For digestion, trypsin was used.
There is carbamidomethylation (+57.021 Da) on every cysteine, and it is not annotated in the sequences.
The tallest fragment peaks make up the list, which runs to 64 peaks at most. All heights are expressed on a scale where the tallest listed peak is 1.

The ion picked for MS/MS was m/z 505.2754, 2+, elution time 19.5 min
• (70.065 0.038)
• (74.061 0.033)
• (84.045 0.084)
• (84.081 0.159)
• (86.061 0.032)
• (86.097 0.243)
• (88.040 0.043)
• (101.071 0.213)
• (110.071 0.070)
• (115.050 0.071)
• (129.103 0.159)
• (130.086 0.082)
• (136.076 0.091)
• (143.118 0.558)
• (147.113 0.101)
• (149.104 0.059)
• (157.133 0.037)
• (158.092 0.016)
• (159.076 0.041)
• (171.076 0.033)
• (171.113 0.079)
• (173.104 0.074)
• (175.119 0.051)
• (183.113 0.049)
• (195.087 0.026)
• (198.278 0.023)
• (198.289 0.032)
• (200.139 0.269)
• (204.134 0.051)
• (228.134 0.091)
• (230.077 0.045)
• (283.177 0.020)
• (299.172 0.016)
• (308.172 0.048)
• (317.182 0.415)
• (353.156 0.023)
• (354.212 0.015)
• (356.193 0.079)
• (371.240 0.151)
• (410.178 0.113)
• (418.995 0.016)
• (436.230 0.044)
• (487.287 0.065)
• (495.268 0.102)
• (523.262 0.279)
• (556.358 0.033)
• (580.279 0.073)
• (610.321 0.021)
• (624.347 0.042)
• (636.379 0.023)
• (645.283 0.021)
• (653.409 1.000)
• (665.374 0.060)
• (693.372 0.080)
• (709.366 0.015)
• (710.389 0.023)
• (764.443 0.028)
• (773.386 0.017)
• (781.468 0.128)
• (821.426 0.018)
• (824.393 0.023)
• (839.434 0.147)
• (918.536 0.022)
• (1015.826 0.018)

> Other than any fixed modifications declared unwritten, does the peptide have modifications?
Yes, it is modified: oxidation on P9.

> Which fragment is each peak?
imm. P at 70.065, imm. K-NH3 at 84.081, imm. L/I at 86.097, imm. H at 110.071, y1-H2O at 129.103, y1-NH3 at 130.086, a2 at 143.118, y1 at 147.113, b2 at 171.113, y2 at 204.134, y3-H2O at 299.172, HGI internal at 308.172, y3 at 317.182, SGAH internal at 353.156, y5 at 487.287, a6 at 495.268, b6 at 523.262, b7 at 580.279, y6 at 624.347, a8 at 665.374, b8 at 693.372, y9-H2O at 821.426, y9 at 839.434

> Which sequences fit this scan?
GISGAHGIP[Oxidation]GK
Estimated confidence: fairly high

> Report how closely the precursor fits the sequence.
+1.0 ppm, based on a calculated m/z of 505.2749.